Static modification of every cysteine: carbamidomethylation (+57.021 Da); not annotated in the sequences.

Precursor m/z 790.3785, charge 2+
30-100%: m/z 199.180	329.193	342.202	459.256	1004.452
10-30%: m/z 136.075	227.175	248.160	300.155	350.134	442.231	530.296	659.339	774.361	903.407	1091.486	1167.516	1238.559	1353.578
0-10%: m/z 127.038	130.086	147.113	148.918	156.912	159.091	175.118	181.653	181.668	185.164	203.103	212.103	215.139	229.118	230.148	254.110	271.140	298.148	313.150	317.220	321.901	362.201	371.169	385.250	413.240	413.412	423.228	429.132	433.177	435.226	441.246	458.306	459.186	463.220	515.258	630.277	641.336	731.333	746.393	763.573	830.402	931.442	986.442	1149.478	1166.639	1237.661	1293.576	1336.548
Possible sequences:
1) LIDAYTEDEAPNTK: firm, 99%
Modifications: none; Mass error: +0.7 ppm; Explained intensity: 70%; Cleavages seen: 12 of 13; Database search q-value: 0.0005; Organism: Mycobacterium tuberculosis; Cleavage: one end was not made by the enzyme; Order not shown by the fragments: none
Explained peaks: 130.086 = y(1)-NH3+; 136.075 = imm. Y; 147.113 = y(1)+; 199.180 = a(2)+; 212.103 = internal PN; 227.175 = b(2)+; 229.118 = internal ID; 230.148 = y(2)-H2O+; 248.160 = y(2)+; 300.155 = internal IDA; 313.150 = internal PNT; 342.202 = b(3)+; 350.134 = internal DAY; 362.201 = y(3)+; 413.240 = b(4)+; 441.246 = y(4)-H2O+; 442.231 = y(4)-NH3+; 459.256 = y(4)+; 463.220 = internal IDAY; 530.296 = y(5)+; 659.339 = y(6)+; 774.361 = y(7)+; 903.407 = y(8)+; 986.442 = y(9)-H2O+; 1004.452 = y(9)+; 1167.516 = y(10)+; 1238.559 = y(11)+; 1336.548 = y(12)-NH3+; 1353.578 = y(12)+

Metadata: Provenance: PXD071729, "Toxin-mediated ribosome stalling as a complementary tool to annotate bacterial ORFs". Sampled organism(s): Mycobacterium tuberculosis H37Rv. The digesting enzyme was trypsin. Note that the instrument was Orbitrap Eclipse.